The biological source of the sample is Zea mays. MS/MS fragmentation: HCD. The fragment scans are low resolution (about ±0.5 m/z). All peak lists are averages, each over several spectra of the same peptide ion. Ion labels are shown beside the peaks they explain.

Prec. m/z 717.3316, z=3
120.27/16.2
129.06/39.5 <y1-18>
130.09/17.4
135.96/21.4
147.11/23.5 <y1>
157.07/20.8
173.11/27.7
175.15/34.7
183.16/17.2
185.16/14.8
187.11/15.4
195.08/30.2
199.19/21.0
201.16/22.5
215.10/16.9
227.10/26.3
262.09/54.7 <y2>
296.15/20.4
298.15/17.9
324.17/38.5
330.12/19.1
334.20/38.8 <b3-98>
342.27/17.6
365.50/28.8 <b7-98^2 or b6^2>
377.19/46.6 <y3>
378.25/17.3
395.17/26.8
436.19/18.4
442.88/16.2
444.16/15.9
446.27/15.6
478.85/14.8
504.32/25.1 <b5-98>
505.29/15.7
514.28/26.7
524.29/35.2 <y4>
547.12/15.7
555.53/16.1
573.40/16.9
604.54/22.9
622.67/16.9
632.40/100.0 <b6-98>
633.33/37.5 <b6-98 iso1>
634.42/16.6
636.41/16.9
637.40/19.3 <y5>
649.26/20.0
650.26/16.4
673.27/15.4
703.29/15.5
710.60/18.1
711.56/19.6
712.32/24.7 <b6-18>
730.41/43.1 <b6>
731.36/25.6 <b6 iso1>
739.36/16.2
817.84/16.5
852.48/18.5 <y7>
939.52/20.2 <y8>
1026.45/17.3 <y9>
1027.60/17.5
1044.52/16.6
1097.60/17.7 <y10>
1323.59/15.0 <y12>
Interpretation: T[Phospho]LHGLQPPEASSNTLFN[Deamidated]DK, 65%; or TLHGLQPPEAS[Phospho]SNTLFN[Deamidated]DK, 25%; or TLHGLQPPEASS[Phospho]NTLFN[Deamidated]DK, 5%